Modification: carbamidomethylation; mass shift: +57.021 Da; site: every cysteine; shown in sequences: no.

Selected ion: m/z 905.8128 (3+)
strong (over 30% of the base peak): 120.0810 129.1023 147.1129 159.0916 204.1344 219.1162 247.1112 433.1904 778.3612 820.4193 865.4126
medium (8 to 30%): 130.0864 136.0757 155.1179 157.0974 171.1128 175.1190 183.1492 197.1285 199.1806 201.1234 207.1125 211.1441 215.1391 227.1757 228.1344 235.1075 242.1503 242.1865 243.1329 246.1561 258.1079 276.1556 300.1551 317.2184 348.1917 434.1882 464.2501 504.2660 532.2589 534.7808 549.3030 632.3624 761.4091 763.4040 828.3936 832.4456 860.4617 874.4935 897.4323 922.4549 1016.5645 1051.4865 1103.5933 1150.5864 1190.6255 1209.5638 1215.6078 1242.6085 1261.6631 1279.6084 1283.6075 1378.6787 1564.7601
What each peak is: 129.10 y1-H2O, 204.13 y2, 147.11 y1, 1190.63 y11, 763.40 b14++, 1261.66 y12, 130.09 y1-NH3, 317.22 y3, 761.41 y7, 874.49 y8, 242.19 b2, 1103.59 y10, 632.36 y6
Candidate: KLPLTALAQNM(ox)QEASTQLEDSLLGK
How sure: 0.90
Mods: oxidation on M11
Monoisotopic mass: 2714.4160 Da
Explained intensity: 24%
Taxon: Homo sapiens
Observed mass: 2714.417 Da
Residues whose order the peaks leave open: K1-L2, P3-E13, T16-Q17, D20-L22

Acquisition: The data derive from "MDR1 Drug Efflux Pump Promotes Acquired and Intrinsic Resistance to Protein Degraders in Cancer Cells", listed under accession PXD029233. The origin of the sample is Homo sapiens. Sample conditions: strain: SUM159; material: cancer cells; resistance: MZ1-resistant; extract: total proteome. enzyme=trypsin. The spectra were recorded with HCD fragmentation.